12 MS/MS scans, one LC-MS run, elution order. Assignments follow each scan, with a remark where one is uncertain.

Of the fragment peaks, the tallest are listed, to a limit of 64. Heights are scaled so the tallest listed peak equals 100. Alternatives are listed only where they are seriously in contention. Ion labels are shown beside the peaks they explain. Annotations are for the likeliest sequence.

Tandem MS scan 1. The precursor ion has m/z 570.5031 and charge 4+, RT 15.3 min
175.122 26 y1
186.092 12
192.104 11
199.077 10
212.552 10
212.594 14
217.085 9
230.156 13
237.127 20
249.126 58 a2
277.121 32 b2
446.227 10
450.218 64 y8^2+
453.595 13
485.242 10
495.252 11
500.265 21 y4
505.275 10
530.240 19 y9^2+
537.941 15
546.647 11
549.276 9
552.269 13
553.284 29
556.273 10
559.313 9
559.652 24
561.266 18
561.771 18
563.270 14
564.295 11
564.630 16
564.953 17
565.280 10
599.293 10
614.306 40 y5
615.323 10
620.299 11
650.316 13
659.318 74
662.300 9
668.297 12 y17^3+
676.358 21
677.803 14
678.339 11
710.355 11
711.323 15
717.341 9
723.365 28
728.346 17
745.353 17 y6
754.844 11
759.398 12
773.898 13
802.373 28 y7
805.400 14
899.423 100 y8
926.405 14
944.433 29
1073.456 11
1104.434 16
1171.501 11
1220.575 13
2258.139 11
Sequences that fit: {"FEEQNRAESEC[Carbamidomethyl]PGMNTHSR": "fairly high, 90%"}
From protein: Microphthalmia-associated transcription factor (MITF, O75030) | Measured neutral mass: 2277.983 Da

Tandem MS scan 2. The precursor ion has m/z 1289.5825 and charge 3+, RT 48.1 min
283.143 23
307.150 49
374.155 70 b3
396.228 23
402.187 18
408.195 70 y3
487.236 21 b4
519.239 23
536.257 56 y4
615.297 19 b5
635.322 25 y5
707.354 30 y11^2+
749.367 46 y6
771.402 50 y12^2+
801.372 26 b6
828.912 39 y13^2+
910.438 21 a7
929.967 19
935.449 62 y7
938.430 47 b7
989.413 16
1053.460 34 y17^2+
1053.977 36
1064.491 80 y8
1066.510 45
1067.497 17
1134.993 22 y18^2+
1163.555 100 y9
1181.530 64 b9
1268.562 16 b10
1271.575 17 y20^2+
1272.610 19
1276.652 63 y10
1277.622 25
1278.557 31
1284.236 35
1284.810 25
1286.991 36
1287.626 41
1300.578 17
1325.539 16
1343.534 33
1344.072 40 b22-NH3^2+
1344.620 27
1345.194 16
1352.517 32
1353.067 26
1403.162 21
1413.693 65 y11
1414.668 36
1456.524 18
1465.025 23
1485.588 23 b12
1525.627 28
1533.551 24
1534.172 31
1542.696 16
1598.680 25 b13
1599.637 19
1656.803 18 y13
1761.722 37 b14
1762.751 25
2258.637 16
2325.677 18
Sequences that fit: {"VNC[Carbamidomethyl]IQWHQDSGC[Carbamidomethyl]LYSC[Carbamidomethyl]SDDKHIVEWNVQTC[Carbamidomethyl]K": "high, 99%"}
From protein: WD repeat-containing protein 43 (WDR43, Q15061) | Measured neutral mass: 3865.726 Da

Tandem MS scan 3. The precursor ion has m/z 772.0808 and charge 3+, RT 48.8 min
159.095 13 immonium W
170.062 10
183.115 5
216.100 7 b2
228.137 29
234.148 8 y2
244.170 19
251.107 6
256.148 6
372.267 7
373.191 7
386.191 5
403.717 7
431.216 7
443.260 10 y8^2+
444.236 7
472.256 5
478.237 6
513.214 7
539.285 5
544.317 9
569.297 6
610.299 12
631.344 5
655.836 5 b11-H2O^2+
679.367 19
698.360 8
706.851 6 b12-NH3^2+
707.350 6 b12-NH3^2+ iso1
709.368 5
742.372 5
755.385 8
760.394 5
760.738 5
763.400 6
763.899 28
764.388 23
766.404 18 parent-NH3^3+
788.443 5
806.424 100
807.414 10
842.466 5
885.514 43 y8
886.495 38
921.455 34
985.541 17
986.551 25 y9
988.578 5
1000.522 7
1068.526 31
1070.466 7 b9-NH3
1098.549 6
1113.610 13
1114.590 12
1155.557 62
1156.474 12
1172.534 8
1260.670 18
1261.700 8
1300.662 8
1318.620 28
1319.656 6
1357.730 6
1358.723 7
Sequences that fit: {"QSTWEKPDDLKTPAEQLLSK": "fairly high, 90%"}
From protein: Pre-mRNA-processing factor 40 homolog A (PRPF40A, O75400) | Measured neutral mass: 2313.221 Da

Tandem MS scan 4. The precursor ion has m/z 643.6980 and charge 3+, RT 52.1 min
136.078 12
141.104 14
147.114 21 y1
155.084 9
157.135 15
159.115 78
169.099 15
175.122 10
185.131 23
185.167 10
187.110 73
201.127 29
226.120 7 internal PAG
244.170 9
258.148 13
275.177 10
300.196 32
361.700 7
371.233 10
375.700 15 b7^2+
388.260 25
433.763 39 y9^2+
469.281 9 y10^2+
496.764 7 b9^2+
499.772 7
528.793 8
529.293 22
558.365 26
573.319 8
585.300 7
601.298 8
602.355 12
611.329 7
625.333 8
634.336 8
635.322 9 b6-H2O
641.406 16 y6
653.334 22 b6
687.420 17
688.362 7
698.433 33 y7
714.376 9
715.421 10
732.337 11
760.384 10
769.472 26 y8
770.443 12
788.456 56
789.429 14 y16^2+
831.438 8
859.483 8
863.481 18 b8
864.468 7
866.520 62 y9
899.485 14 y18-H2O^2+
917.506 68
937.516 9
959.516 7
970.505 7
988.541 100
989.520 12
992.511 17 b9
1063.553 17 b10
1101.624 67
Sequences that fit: {"LTHVDSPLEAPAGPLGQVK": "high, 98%"}
From protein: Extended synaptotagmin-1 (ESYT1, Q9BSJ8) | Measured neutral mass: 1928.072 Da
Apparently also in the isolation window: SVLAETEGILQK, 2+, precursor 644.37. Ions: b2 187.11, y2 275.18, b3 300.20, b4 371.23, y3 388.26, y5 558.37, y7 788.46, y8 917.51, y9 988.54, y10 1101.62

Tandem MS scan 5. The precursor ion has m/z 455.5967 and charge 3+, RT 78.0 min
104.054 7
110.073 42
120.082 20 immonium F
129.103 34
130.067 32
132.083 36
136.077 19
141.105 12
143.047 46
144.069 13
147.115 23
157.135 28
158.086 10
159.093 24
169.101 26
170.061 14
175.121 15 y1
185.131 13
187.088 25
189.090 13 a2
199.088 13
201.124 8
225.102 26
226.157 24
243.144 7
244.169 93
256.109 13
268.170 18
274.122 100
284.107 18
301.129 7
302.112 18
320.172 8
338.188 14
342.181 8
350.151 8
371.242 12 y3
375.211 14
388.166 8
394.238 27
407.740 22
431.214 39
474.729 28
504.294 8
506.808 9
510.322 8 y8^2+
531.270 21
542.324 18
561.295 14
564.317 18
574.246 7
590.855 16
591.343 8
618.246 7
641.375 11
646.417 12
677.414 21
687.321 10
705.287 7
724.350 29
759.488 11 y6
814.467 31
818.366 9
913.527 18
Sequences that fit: {"DTEFILFKPVR": "fairly high, 90%"}
From protein: Conserved oligomeric Golgi complex subunit 3 (COG3, Q96JB2) | Measured neutral mass: 1363.768 Da

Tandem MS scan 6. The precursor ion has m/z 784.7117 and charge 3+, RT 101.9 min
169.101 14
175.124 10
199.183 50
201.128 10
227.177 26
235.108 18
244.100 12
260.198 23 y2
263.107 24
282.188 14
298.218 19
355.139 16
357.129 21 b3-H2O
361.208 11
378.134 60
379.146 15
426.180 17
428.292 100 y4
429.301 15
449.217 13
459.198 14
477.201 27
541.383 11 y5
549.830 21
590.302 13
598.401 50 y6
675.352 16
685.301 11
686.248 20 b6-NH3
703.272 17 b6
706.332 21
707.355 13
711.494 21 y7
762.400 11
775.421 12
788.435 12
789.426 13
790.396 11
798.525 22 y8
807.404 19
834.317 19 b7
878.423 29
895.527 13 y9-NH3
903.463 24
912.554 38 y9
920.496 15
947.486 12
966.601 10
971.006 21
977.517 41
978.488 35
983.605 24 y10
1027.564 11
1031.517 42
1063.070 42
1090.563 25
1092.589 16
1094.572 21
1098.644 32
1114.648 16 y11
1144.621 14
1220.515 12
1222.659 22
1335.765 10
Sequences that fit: {"QDMEQAMTSSEMANSLGLPALK": "fairly high, 90%"}
From protein: ADP-ribosylation factor-like protein 1 (ARL1, P40616) | Measured neutral mass: 2351.113 Da

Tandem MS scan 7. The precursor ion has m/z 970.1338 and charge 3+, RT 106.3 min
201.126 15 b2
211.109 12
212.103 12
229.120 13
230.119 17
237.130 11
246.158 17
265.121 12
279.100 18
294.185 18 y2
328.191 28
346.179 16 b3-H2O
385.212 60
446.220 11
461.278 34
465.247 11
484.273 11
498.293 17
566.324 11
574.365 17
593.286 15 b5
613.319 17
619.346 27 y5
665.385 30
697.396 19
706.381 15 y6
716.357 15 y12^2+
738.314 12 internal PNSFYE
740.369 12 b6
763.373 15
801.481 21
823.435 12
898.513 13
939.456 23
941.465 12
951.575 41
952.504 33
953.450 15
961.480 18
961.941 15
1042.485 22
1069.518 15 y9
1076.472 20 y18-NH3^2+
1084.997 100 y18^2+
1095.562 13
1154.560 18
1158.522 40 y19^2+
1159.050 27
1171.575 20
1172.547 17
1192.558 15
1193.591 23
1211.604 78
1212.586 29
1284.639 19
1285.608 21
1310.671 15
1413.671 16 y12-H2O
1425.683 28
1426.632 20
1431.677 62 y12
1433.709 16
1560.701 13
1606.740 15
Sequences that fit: {"ISYTQFPNSFYEPHQDFTSPDIFK": "fairly high, 90%"}
From protein: Serine/threonine-protein kinase VRK2 (VRK2, Q86Y07) | Measured neutral mass: 2907.380 Da

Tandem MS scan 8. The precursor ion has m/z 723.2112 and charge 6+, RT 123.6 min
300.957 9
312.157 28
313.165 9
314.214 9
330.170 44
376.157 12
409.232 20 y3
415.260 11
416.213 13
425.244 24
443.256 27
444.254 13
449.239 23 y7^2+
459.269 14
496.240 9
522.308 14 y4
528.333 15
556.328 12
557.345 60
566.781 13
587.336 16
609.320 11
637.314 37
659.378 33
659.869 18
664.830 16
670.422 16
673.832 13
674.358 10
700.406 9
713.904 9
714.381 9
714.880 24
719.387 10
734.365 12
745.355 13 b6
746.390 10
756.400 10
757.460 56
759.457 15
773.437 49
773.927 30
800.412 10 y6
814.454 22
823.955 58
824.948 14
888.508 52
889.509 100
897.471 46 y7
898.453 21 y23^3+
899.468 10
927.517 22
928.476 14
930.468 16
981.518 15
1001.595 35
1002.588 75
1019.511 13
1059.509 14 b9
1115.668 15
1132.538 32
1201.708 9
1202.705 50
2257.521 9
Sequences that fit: {"KQPFEDVTNPLQIMYSVSQGHRPVINEESLPYDIPHR": "low, 60%"}
Measured neutral mass: 4333.224 Da
Apparently also in the isolation window: IESILMSLPLTAR, 2+, precursor 722.43. Ions: b3 330.17, y5 557.35, y7 757.46, y11 1201.71

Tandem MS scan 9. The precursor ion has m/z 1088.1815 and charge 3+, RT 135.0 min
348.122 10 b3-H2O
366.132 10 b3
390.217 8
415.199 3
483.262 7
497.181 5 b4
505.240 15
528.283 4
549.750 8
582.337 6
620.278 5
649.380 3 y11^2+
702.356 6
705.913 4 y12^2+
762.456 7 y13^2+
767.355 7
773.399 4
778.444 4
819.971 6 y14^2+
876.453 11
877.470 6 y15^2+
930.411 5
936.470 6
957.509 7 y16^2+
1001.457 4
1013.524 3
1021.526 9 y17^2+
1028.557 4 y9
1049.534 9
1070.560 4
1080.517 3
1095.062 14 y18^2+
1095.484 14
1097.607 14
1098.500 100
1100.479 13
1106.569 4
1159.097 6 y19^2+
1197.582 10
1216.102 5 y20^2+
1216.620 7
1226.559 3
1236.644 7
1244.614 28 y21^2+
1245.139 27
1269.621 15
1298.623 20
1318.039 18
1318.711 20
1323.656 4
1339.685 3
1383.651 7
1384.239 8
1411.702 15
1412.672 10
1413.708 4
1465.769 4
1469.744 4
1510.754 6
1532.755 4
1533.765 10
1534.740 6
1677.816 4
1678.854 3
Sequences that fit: {"DSYMMFGNQFQC[Carbamidomethyl]DDLIIRPLESQGIER": "high, 99%"}
From protein: Mediator of RNA polymerase II transcription subunit 7 (MED7, O43513) | Measured neutral mass: 3261.523 Da

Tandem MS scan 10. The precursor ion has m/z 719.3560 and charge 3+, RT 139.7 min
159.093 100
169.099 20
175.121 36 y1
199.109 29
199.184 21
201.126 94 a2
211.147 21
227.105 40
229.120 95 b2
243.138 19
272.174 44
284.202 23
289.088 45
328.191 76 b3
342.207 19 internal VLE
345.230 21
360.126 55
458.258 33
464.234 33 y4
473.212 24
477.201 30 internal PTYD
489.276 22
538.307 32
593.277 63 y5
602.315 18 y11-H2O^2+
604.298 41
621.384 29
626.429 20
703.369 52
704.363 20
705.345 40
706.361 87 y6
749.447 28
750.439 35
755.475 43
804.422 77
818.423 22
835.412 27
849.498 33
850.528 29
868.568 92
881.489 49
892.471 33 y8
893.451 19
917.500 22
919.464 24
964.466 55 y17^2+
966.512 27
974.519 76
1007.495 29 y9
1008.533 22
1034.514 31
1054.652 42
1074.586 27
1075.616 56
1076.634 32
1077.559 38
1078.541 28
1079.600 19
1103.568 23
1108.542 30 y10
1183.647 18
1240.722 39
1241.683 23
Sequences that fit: {"DIVMPTYDLTDSVLETMGR": "high, 99%"}
From protein: Protein O-glucosyltransferase 2 (POGLUT2, Q6UW63) | Measured neutral mass: 2155.046 Da

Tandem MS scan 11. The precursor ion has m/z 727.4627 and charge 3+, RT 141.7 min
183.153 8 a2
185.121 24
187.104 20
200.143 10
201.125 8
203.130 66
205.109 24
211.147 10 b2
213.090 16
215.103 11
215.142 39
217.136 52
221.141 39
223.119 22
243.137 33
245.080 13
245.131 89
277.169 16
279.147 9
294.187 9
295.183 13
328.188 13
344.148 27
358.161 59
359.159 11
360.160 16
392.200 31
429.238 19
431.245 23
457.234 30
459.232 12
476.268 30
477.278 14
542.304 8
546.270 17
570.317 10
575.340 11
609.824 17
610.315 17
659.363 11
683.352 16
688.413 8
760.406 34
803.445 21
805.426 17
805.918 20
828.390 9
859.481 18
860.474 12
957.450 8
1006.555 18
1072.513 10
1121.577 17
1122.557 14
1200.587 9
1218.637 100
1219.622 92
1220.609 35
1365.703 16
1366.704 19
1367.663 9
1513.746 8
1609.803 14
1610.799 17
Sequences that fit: {"LPLPSFLLLPFQRITRLR": "low, 60%"}
Measured neutral mass: 2179.366 Da
Apparently also in the isolation window: IEDVLPFFPDFVTIDHFK, 3+, precursor 727.05. Ions: b3 358.16, y4 546.27, b5 570.32, y13 1609.80

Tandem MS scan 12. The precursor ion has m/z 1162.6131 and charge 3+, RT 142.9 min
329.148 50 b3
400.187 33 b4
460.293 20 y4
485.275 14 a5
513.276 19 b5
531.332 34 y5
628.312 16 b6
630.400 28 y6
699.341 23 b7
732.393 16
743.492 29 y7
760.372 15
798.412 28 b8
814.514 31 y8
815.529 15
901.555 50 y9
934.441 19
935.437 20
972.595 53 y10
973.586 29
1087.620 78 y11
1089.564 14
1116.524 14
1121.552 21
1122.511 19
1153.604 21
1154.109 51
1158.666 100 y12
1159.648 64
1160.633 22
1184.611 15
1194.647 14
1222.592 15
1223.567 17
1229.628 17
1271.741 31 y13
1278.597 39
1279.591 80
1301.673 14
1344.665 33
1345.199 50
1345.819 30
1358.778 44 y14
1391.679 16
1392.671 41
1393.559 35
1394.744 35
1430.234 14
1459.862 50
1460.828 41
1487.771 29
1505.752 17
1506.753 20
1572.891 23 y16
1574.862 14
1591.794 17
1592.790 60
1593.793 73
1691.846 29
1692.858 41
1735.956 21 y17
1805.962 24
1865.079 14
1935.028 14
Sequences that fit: {"AQEALDAVSTLEEGHAQYLTSLADASALVAALTR": "high, 99%"}
From protein: Huntingtin-interacting protein 1-related protein (HIP1R, O75146) | Measured neutral mass: 3484.817 Da

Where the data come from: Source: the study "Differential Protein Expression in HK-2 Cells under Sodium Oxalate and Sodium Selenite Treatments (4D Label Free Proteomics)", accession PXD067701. The sample was sourced from Homo sapiens. Sample details: strain: HK-2; material: cells. Protease used: trypsin. Acquisition: HCD on Q Exactive.